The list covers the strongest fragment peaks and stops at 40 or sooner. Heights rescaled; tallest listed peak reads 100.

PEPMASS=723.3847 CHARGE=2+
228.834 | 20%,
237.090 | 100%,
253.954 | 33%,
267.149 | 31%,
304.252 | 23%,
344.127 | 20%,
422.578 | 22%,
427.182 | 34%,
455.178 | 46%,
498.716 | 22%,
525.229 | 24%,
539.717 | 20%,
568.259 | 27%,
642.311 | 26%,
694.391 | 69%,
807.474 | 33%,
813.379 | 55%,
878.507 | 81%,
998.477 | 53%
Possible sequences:
1. (pyro)-QDDILALLTFASR (probable)
PTMs: cyclisation to pyroglutamate on the N-terminus | Molecular formula: C65H104N16O21 | Monoisotopic mass: 1444.7562 Da | Backbone bonds with an ion: 4 of 12 | Species: Nematostella vectensis | Neutral mass: 1444.755 Da | Residues whose order the peaks leave open: Q1-I4, L8-R13
Fragment ions: 878.507 is y8, 694.391 is y6, 455.178 is b4, 427.182 is a4, 807.474 is y7, 568.259 is b5

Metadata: Origin (species): Nematostella vectensis. Protease for the digest: trypsin. MS used: Q Exactive. Fragment peaks have been charge-reduced to 1+ wherever their charge could be determined.